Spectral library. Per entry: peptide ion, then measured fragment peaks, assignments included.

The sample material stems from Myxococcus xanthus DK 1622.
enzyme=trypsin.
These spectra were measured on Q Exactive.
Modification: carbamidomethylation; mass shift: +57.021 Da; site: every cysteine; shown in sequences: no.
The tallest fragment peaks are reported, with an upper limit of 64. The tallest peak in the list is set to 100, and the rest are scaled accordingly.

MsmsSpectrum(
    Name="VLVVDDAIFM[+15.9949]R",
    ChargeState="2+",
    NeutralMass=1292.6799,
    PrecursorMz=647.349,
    data=[(101.071, 10.22), (102.055, 7.23), (104.053, 12.21, "imm M"), (110.072, 21.42), (120.081, 57.86, "imm F"), (129.102, 26.51), (130.086, 8.13), (136.076, 25.51), (141.103, 9.88), (143.118, 6.12), (147.113, 9.23), (157.134, 10.66), (159.092, 8.65), (169.097, 8.59), (169.133, 14.79), (171.113, 7.43), (171.149, 20.75), (173.092, 6.44), (173.129, 6.48), (175.119, 26.44, "y1"), (183.149, 6.68), (185.129, 10.12), (185.165, 76.07, "a2"), (186.123, 16.16), (187.108, 7.37), (187.144, 36.84), (197.128, 12.59), (199.144, 8.61), (201.123, 16.32), (207.113, 7.84), (213.160, 100.00, "b2"), (214.118, 10.80), (215.103, 9.34), (215.139, 44.78), (217.118, 6.34), (229.154, 19.81), (233.165, 11.98), (235.108, 8.55), (246.156, 13.68), (312.228, 21.24, "b3"), (318.182, 9.67), (336.687, 10.31), (405.221, 6.46, "y3-CH4SO"), (469.226, 8.14, "y3"), (490.257, 10.00), (513.315, 6.27), (589.347, 9.33, "y5-CH4SO"), (653.345, 8.69, "y5"), (672.367, 17.80), (689.358, 6.82), (704.371, 9.47, "y6-CH4SO"), (768.369, 9.29, "y6"), (782.388, 6.83), (789.408, 11.22), (819.399, 24.62, "y7-CH4SO"), (860.448, 9.19), (883.397, 27.10, "y7"), (918.469, 33.25, "y8-CH4SO"), (947.471, 12.37), (978.506, 6.84), (979.511, 21.89), (982.464, 26.90, "y8"), (1017.539, 21.36, "y9-CH4SO"), (1081.534, 15.43, "y9")]
)
P(correct): 99%

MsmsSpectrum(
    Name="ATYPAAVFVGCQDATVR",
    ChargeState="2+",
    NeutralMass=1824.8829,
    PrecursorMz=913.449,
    data=[(129.102, 12.70), (136.076, 63.33, "imm Y"), (141.102, 13.31, "int. PA-CO"), (147.113, 9.42), (169.097, 27.20, "int. PA"), (171.113, 3.79, "int. AV"), (175.118, 18.55, "y1"), (197.129, 9.96), (200.102, 3.41), (213.087, 5.58), (214.155, 3.80), (225.098, 4.44), (227.343, 4.20), (240.134, 59.67, "int. PAA"), (242.150, 5.91, "int. AAV"), (252.110, 8.42), (261.122, 4.75, "int. YP"), (268.167, 3.75), (274.189, 3.33, "y2"), (296.123, 3.79), (311.174, 4.51), (311.208, 19.21), (314.135, 4.64), (318.147, 16.96, "b3-H2O"), (318.180, 4.14, "int. AVF"), (324.167, 11.47), (332.194, 4.17), (339.203, 33.74, "int. PAAV"), (365.191, 3.34), (369.179, 5.60), (394.208, 3.85), (403.199, 4.54, "int. YPAA"), (446.274, 17.30, "y4"), (454.722, 3.45), (458.276, 8.77), (486.280, 17.15), (493.280, 4.99), (557.270, 4.42, "b6-H2O"), (570.302, 5.45), (575.276, 7.00, "b6"), (585.330, 4.74), (656.340, 5.11, "b7-H2O"), (745.875, 11.83, "y14++"), (746.376, 13.57, "y14++ iso1"), (752.356, 4.84), (823.392, 10.01), (849.388, 4.02, "y7"), (904.469, 3.87), (904.995, 3.54), (906.409, 84.72, "y8"), (922.458, 10.64), (1005.476, 46.75, "y9"), (1152.545, 100.00, "y10"), (1156.602, 5.54), (1162.541, 4.85), (1243.601, 3.81), (1251.614, 42.11, "y11"), (1322.659, 24.26, "y12"), (1334.668, 8.62), (1393.696, 13.22, "y13"), (1460.854, 4.87), (1490.732, 33.45, "y14"), (1502.766, 4.43), (1503.755, 5.00)]
)
P(correct): 99%

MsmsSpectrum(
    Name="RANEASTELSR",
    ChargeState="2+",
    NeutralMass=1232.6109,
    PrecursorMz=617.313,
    data=[(86.097, 15.91, "imm L/I"), (97.219, 3.35), (101.072, 5.18), (102.056, 6.83, "imm E"), (110.072, 5.24), (112.087, 10.69, "imm R-NH3"), (129.102, 26.05), (143.082, 4.80), (147.076, 4.90), (147.113, 4.31), (157.109, 5.85, "y1-H2O"), (158.093, 10.67, "y1-NH3"), (169.098, 4.31), (171.077, 6.23), (175.119, 47.80, "y1"), (183.124, 3.41), (187.108, 3.60), (226.121, 3.67), (240.135, 12.23), (245.098, 5.40), (245.125, 15.94, "y2-NH3"), (246.157, 13.32), (258.145, 5.44), (268.629, 3.37), (325.160, 3.86, "b3-NH3"), (375.238, 20.71, "y3"), (471.234, 5.58, "b4"), (481.221, 3.76), (595.299, 4.30), (600.284, 4.41), (608.309, 29.83, "precursor-H2O++"), (608.799, 100.00, "precursor-NH3++"), (717.340, 12.13), (763.396, 15.02, "y7"), (822.418, 4.93), (831.408, 4.61), (859.388, 28.45, "b8"), (972.471, 10.56, "b9"), (1006.478, 6.24, "y9"), (1031.504, 4.34), (1059.498, 13.40, "b10"), (1077.521, 12.00, "y10")]
)
P(correct): 99%